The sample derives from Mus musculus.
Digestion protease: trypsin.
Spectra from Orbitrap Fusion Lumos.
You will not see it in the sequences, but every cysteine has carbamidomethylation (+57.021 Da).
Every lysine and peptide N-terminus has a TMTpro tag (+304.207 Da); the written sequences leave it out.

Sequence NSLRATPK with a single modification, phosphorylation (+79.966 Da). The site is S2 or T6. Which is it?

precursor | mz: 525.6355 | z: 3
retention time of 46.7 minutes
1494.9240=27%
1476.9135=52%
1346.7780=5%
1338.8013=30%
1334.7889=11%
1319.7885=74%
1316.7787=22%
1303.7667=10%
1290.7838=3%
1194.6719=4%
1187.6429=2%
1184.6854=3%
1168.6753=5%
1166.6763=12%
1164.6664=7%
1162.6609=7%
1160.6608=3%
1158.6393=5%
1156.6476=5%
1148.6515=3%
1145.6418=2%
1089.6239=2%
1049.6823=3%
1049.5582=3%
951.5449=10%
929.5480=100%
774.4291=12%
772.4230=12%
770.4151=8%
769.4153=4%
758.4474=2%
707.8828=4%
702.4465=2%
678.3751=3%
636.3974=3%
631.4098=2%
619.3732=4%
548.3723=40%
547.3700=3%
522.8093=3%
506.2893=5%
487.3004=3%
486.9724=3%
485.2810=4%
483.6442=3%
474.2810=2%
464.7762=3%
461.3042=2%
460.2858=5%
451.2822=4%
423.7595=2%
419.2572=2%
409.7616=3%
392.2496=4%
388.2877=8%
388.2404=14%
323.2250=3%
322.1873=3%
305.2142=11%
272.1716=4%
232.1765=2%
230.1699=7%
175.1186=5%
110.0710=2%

The location is T6: NSLRAT(ph)PK. Ion evidence (b4^2 at 388.2404, b2 at 506.2893 and b3 at 619.3732) fits T6, not S2.

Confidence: 99%
Identified fragments:
548.37 → y2
1156.65 → y7
419.26 → b1
506.29 → b2
619.37 → b3
388.24 → b4^2
423.76 → b5^2
631.41 → y3-H3PO4
702.45 → y4-H3PO4
758.45 → b4-NH3
929.55 → b6-H3PO4
305.21 → cleaved tag